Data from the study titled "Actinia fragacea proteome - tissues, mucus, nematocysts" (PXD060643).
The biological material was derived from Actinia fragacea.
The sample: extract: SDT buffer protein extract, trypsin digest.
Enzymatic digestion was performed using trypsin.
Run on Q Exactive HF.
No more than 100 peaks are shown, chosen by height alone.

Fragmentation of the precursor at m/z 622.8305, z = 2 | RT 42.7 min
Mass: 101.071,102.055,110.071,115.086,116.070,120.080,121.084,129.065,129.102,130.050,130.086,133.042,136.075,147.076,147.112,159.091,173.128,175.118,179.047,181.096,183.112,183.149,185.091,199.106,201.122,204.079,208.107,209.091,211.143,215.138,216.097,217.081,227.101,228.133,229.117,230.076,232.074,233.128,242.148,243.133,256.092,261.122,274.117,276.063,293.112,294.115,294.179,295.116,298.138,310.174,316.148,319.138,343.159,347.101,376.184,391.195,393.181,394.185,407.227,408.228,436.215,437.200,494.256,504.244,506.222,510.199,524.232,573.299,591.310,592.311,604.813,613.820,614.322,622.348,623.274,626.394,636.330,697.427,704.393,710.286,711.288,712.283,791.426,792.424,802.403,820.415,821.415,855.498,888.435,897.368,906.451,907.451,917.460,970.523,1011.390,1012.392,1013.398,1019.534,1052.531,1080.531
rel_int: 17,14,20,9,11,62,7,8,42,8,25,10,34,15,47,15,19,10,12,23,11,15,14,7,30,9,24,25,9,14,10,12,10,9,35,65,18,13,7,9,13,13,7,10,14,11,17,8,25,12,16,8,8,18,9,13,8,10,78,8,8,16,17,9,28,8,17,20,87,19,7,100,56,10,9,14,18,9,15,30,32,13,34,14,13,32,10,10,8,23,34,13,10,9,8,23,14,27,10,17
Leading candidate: QPLDSLPSPYK - 99%
Mods: none | Monoisotopic mass: 1243.6449 Da | Backbone bonds with an ion: 9 of 10 | Protein: Protocadherin-like protein (LOC116305383, A0A6P8IZC5) | Protein positions: 1667-1677 | Measured neutral mass: 1243.646 Da
Ions assigned:
101.07,a(1)+
129.10,y(1)-H2O+
130.09,y(1)-NH3+
136.08,imm(Y)
147.11,y(1)+
208.11,b(2)-H2O+
209.09,b(2)-NH3+
298.14,internal-LDS-H2O
310.17,y(2)+
316.15,internal-LDS
407.23,y(3)+
408.23,y(3)+ M+1
436.22,b(4)-H2O+
437.20,b(4)-NH3+
494.26,y(4)+
524.23,b(5)-NH3+
573.30,y(5)-H2O+
591.31,y(5)+
592.31,y(5)+ M+1
613.82,parent-H2O++
614.32,parent-H2O++ M+1
636.33,b(6)-H2O+
704.39,y(6)+
791.43,y(7)+
792.42,y(7)+ M+1
820.42,b(8)-H2O+
821.42,b(8)-H2O+ M+1
888.44,y(8)-H2O+
906.45,y(8)+
907.45,y(8)+ M+1
917.46,b(9)-H2O+
1019.53,y(9)+
1080.53,b(10)-H2O+